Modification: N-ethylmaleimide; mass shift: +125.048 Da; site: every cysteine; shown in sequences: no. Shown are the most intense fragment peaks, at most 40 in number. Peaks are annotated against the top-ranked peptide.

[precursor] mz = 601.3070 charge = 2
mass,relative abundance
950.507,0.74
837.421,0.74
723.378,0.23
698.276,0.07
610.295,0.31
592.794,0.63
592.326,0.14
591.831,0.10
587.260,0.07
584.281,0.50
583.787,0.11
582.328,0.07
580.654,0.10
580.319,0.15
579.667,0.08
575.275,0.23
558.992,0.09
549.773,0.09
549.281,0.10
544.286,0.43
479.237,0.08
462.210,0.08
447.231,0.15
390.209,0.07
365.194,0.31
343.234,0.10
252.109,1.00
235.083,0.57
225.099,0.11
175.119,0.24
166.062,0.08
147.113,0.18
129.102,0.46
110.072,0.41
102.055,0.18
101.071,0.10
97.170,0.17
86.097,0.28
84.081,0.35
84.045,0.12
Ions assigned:
ion	m/z
Imm-Q-NH3	84.045
Imm-L/I	86.097
Imm-Q	101.071
Imm-H	110.072
y1	175.119
b2-NH3	235.083
b2	252.109
b3	365.194
y3	390.209
y4	447.231
b4-NH3	462.210
b4	479.237
y9²⁺	544.286
b5	592.326
parent-NH3²⁺	592.794
y5	610.295
y6	723.378
y7	837.421
y8	950.507
Suggested sequence: NHLNLYGSQR [99%]
Modified residues: none
Molecular formula: C51H80N18O16
Calculated monoisotopic mass: 1200.6000 Da
Mass error: -0.4 ppm
Matched intensity: 66%
Backbone bonds with an ion: 8 of 9
Protein's organism: Drosophila melanogaster

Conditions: Organism: Drosophila melanogaster. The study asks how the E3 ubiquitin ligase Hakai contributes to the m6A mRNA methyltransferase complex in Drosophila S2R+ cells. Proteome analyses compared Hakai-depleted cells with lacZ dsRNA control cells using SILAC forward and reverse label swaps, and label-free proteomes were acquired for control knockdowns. The peptides come from proteins digested with trypsin. Measured on Q Exactive Plus (HCD).